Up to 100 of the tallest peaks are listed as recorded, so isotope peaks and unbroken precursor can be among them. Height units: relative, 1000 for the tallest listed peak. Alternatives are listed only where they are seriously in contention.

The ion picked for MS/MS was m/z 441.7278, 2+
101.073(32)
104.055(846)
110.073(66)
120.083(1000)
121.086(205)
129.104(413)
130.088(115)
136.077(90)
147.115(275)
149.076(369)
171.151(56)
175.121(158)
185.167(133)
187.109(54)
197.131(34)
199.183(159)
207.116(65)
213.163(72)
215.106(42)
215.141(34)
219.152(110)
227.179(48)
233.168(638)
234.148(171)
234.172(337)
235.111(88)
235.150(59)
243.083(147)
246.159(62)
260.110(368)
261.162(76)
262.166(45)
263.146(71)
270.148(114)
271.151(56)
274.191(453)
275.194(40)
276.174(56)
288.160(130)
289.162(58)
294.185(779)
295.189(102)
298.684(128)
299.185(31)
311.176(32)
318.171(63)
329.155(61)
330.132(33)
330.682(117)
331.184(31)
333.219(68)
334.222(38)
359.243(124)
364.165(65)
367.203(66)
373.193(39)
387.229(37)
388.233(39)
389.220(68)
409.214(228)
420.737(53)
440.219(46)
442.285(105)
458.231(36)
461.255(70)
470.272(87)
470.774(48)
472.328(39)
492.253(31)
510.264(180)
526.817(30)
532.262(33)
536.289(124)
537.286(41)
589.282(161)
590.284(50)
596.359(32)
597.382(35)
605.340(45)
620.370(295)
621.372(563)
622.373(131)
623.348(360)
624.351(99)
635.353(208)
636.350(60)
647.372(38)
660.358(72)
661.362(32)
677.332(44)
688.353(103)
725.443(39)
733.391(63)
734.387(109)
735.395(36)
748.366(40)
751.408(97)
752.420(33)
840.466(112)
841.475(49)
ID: MQLTN(deam)FK (confidence 0.99)
Modified residues: deamidation on N5
Elemental formula: C39H63N9O12S
Monoisotopic mass: 881.4317 Da
Bonds covered: 6 of 6
Protein: Uncharacterized protein (C122C_1073, A0ABM9V6P6)
Position in protein: 1-7
Organism: Leuconostoc gasicomitatum
Precursor neutral mass: 881.441 Da
Peak assignments: imm(Q) = 101.073 | imm(M) = 104.055 | imm(F) = 120.083 | imm(F) 13C = 121.086 | y1-H2O = 129.104 | y1-NH3 = 130.088 | y1 = 147.115 | b2-NH3 = 243.083 | b2 = 260.110 | y2-H2O = 276.174 | y2 = 294.185 | y2 13C = 295.189 | y6-H2O++ = 367.203 | b3 = 373.193 | y3 = 409.214 | internal QLTN(deam) = 458.231 | y4-H2O = 492.253 | y4 = 510.264 | y5-H2O = 605.340 | y5 = 623.348 | y5 13C = 624.351 | y6-H2O = 733.391 | y6-NH3 = 734.387 | y6-NH3 13C = 735.395 | y6 = 751.408

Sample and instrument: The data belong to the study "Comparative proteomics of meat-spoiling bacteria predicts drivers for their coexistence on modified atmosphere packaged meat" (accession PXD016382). Protease: trypsin. Mass spectrometer: Q Exactive HF-X. Fragmentation method: HCD.